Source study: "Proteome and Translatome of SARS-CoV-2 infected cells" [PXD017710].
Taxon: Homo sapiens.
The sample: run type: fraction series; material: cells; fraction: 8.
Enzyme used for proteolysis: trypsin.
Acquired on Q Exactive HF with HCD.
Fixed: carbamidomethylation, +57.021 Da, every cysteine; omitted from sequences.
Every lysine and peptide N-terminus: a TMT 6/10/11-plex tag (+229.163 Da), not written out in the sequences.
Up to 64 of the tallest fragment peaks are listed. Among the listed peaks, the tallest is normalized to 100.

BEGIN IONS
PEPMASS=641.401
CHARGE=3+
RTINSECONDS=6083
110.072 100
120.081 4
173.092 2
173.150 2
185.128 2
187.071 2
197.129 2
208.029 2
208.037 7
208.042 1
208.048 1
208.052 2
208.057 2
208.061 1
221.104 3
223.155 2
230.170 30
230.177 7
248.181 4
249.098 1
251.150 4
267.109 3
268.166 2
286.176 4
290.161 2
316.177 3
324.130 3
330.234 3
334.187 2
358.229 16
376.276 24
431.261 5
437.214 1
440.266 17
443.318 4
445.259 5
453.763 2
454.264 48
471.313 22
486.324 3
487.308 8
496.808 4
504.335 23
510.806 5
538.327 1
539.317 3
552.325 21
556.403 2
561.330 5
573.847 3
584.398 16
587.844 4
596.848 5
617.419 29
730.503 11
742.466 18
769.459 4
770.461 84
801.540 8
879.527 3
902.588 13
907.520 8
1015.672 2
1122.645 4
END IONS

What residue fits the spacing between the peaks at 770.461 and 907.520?
Gap: 137.059 | Match: histidine (H) | Residue mass: 137.059

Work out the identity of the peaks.
376.28 (y1) | 504.34 (y2) | 617.42 (y3) | 730.50 (y4) | 801.54 (y5) | 902.59 (y6) | 1015.67 (y7) | 358.23 (b1) | 471.31 (b2) | 584.40 (b3) | 770.46 (b5) | 907.52 (b6) | 454.26 (b6^2+) | 510.81 (b7^2+) | 561.33 (b8^2+) | 596.85 (b9^2+) | 486.32 (y2-18) | 487.31 (y2-17) | 445.26 (b6-18^2+) | 552.33 (b8-18^2+) | 587.84 (b9-18^2+) | 330.23 (a1) | 443.32 (a2) | 556.40 (a3) | 742.47 (a5) | 879.53 (a6) | 173.09 (internal-TA) | 185.13 (internal-AI) | 187.07 (internal-GE) | 223.16 (internal-HL-28) | 249.10 (internal-EH-18) | 251.15 (internal-HL) | 267.11 (internal-EH) | 268.17 (internal-LTA-18) | 286.18 (internal-LTA) | 324.13 (internal-GEH) | 437.21 (internal-LGEH) | 110.07 (immonium H) | 230.17 (cleaved tag)

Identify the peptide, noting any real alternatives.
#1 QLLGEHLTAILQK (prob. 0.99)

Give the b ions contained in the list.
b1, b2, b3, b5, b6, b7, b8 and b9.

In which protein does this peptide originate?
Cullin-4A (CUL4A, Q13619), residues 293 to 305 (other genes whose proteins hold it: 1).

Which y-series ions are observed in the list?
y1, y2, y3, y4, y5, y6 and y7.

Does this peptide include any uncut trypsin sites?
Missed cleavages: none.